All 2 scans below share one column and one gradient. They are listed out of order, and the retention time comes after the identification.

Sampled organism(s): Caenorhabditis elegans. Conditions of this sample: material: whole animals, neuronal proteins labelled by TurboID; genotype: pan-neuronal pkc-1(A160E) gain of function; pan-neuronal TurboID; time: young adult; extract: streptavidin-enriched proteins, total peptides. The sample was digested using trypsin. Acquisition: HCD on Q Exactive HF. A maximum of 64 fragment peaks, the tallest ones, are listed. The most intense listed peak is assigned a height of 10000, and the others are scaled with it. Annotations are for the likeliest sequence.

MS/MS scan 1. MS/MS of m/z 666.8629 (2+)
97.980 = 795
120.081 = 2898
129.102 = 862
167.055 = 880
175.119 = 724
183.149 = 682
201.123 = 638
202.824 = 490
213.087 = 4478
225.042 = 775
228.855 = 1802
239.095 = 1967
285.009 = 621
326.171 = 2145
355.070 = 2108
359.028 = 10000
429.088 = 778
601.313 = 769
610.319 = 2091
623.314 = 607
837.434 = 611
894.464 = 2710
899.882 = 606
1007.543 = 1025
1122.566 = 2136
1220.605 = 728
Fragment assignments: 120.081 = imm F, 175.119 = y1, 183.149 = a2, 326.171 = b3, 601.313 = y11-H2O^2+, 610.319 = y11^2+, 623.314 = y5, 837.434 = y7, 894.464 = y8, 1007.543 = y9, 1122.566 = y10
Candidate: IPDLGTLEATFR
Posterior probability: 99%
RT: 127.2 min

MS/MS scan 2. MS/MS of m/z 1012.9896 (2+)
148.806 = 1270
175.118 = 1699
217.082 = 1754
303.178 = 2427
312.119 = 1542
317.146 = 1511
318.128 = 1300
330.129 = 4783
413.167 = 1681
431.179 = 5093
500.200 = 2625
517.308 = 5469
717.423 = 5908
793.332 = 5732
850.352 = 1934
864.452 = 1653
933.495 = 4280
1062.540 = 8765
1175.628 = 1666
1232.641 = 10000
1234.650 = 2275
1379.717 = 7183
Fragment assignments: 175.118 = y1, 217.082 = int SE, 303.178 = y2, 312.119 = b3-H2O, 317.146 = int TSQ, 318.128 = int SET, 330.129 = b3, 413.167 = b4-H2O, 431.179 = b4, 500.200 = b5-H2O, 517.308 = y4, 717.423 = y6, 793.332 = b7, 850.352 = b8, 933.495 = y8, 1062.540 = y9, 1175.628 = y10, 1232.641 = y11, 1379.717 = y12
Candidate: [+42.0106]-ASETSQFGIETDSITLQR
Posterior probability: 99%
RT: 114.5 min